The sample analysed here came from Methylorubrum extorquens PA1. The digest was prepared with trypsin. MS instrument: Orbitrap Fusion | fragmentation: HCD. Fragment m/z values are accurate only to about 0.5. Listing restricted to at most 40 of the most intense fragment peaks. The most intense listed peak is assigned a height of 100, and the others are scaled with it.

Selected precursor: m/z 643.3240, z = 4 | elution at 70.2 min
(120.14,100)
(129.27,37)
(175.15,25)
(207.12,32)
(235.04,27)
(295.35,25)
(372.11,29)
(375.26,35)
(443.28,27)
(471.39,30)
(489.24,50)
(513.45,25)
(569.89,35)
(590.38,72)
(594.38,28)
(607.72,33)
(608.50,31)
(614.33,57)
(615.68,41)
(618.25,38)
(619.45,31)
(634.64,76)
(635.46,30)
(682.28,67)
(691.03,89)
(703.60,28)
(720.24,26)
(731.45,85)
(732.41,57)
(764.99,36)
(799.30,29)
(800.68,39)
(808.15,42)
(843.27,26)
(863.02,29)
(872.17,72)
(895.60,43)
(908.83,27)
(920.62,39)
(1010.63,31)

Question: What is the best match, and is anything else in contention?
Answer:
- YAHVFLPGASFLEKDGTFTNAER | 0.99

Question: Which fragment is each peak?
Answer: 120.14 is Imm-F | 175.15 is y1+ | 207.12 is a2+ | 235.04 is b2+ | 372.11 is b3+ | 375.26 is y3+ | 443.28 is b8++ or a4+ | 471.39 is b4+ | 489.24 is y4+ | 513.45 is b10-H2O++ | 569.89 is y10++ | 590.38 is y5+ | 614.33 is y17+++ | 618.25 is b5+ | 634.64 is y11++ | 691.03 is y12++ | 720.24 is y6-NH3+ | 731.45 is b6+ | 808.15 is y14++ | 843.27 is y15++ | 863.02 is y16-H2O++ | 872.17 is y16++ | 895.60 is y8+ | 920.62 is y17++ | 1010.63 is y9+